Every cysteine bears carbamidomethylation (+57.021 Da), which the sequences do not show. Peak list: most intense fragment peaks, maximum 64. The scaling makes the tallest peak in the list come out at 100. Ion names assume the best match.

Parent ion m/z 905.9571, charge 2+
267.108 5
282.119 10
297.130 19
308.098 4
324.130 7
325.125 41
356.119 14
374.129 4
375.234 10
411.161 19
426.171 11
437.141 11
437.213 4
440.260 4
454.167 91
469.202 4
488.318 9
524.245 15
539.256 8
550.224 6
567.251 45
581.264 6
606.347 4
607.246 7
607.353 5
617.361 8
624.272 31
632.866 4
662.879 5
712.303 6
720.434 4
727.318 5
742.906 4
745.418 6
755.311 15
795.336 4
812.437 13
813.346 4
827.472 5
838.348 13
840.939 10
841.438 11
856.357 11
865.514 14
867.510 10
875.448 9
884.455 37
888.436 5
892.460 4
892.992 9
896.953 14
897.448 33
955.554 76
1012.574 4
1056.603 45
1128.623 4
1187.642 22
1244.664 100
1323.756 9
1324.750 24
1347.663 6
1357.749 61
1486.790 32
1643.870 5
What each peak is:
ion	m/z
y3 +SLR	375.23
y4 +L	488.32
y5 +E	617.36
y6 +Q	745.42
y8 +PL	955.55
y9 +T	1056.60
y10 +M	1187.64
y11 +G	1244.66
y12 +L	1357.75
y13 +E	1486.79
y15++ +GH	840.94
b3 +(carb)-SGH	325.13
b4 +E	454.17
b5 +L	567.25
b6 +G	624.27
b7 +M	755.31
b8 +T	856.36
b8-H2O	838.35
a3	297.13
a4	426.17
a5	539.26
a7	727.32
parent-H2O++	896.95
parent-NH3++	897.45
internal HE	267.11
internal GHE	324.13
internal GHEL	437.21
y15++ isotope	841.44
Best match: (carb)-SGHELGMTPLQELSLR, very high
PTMs: carbamylation on the N-terminus; Molecular formula: C76H127N23O26S; Theoretical neutral mass: 1809.9043 Da; Precursor error: -2.6 ppm; Order not fixed by the main ion series: G2-H3, P9-L10, S14-R16

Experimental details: Organism: Homo sapiens. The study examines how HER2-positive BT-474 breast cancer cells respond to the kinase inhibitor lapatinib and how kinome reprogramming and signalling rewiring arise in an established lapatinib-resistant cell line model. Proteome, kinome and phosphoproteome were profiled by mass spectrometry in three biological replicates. The sample: strain: BT-474; material: cultured breast cancer cells; extract: full proteome, hydrophilic strong anion exchange fractionation; fraction: 9. The enzyme used for digestion was trypsin. How were the ions fragmented? By HCD.